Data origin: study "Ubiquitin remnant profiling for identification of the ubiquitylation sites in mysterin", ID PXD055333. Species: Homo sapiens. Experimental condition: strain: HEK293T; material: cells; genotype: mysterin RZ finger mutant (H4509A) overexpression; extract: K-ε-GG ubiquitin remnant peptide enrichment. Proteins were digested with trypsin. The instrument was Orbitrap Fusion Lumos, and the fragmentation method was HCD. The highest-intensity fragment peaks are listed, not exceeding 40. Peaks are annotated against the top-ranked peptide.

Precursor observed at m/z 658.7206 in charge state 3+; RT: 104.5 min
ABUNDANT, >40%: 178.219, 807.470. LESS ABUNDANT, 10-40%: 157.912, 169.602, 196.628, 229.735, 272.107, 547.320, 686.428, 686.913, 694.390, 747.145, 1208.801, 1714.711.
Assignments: 807.470 y6; 694.390 y5; 547.320 y4; 272.107 b3-H2O; 686.428 y11 2+
Assignment: GMTLVTPLQLLLFASK[GG]K (prob. 80%) or GMTLVTPLQLLLFASKK[GG] (prob. 5%)
Protein match: ATP-dependent RNA helicase A (DHX9, Q08211) | Protein positions: 1058-1074 | Precursor neutral mass: 1973.140 Da